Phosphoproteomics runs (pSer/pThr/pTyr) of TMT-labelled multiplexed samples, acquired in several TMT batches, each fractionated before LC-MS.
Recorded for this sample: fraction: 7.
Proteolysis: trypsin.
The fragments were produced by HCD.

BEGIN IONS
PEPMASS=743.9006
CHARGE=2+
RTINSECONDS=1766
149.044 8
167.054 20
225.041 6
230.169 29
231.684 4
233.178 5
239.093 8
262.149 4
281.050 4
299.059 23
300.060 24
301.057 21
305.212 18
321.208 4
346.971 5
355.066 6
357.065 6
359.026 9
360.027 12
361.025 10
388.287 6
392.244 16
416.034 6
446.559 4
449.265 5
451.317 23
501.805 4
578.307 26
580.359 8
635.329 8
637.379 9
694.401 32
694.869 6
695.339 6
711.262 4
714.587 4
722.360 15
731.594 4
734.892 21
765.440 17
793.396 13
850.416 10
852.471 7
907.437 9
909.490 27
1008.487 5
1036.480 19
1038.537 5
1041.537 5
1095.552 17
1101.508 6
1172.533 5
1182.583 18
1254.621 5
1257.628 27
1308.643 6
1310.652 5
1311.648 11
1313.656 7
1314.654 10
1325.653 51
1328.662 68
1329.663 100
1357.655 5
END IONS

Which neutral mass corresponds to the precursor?
First m/z − 1.00728, then × 2: 1485.787 Da.

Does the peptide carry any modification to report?
Yes, it has a TMTpro tag on the N-terminus and a TMTpro tag on K10.

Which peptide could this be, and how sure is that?
1) [+304.2071]-SGEGSAGGEK[+304.2071] - 99%

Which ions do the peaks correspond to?
y4+	694.401
y7+	909.490
b3+	578.307
y1+	451.317
precursor-H2O++	734.892
b9+	1036.480
intact tag	305.212
y5+	765.440
y9+	1095.552
b1+	392.244
b5+	722.360
b6+	793.396
b7+	850.416
y3+	637.379
b8+	907.437
y2+	580.359
b4+	635.329
y6+	852.471
b2+	449.265
a9+	1008.487
y8+	1038.537

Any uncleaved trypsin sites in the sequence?
Count: 0.